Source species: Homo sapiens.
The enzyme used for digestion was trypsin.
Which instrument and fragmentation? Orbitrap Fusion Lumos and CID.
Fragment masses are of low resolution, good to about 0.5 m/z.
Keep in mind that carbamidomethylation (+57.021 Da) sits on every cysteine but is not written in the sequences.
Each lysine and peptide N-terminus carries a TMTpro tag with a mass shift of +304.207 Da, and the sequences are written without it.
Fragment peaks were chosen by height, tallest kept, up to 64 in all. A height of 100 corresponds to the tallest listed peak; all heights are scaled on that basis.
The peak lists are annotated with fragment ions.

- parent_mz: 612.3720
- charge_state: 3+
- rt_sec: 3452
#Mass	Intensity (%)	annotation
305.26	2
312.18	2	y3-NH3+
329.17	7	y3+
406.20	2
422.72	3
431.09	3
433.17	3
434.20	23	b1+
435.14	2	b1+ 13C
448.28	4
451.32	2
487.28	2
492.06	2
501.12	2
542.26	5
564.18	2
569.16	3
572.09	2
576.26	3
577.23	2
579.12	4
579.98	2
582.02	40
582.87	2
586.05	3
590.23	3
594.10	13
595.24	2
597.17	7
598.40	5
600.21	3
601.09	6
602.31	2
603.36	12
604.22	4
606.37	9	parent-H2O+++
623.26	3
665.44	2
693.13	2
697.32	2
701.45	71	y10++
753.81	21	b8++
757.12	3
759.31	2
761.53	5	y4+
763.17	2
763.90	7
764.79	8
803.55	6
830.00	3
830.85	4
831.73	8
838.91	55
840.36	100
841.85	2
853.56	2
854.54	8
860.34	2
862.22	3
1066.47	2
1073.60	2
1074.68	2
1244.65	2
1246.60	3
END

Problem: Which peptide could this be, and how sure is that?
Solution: EPPSFLVKPGR (firm, 99%)

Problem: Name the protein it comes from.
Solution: Titin (TTN, Q8WZ42), residues 6255 to 6265.